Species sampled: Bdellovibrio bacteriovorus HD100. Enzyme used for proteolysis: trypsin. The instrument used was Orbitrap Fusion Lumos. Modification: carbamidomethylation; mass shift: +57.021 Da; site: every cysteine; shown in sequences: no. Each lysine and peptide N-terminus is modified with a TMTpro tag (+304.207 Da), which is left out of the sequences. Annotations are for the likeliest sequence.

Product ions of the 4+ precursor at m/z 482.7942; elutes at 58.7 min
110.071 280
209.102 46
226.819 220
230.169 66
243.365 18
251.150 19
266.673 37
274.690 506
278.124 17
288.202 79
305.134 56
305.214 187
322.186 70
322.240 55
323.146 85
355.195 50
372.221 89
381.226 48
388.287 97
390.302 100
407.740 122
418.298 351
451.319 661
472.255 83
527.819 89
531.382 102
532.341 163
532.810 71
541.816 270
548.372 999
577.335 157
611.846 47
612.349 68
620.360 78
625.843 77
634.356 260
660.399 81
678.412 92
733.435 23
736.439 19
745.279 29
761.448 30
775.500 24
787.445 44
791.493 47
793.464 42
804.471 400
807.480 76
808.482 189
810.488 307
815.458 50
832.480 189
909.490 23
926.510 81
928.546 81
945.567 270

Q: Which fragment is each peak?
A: y1 = 451.319, y2 = 548.372, y2²⁺ = 274.690, y4 = 775.500, b1 = 418.298, b2 = 532.341, b3 = 660.399, b4 = 761.448, b5 = 832.480, b6 = 945.567, b7²⁺ = 541.816, b8²⁺ = 577.335, b9²⁺ = 634.356, b5-NH3 = 815.458, b6-NH3 = 928.546, b7-H2O²⁺ = 532.810, b9-NH3²⁺ = 625.843, a1 = 390.302, int(HA) = 209.102, int(LH) = 251.150, int(ALH) = 322.186, int(HAN) = 323.146, imm H = 110.071, whole tag = 305.214

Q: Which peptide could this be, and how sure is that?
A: INQTALHANIPK
Conf.: 99%

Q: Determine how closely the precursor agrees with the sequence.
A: Calculated m/z 482.7948 implies an error of -1.2 ppm.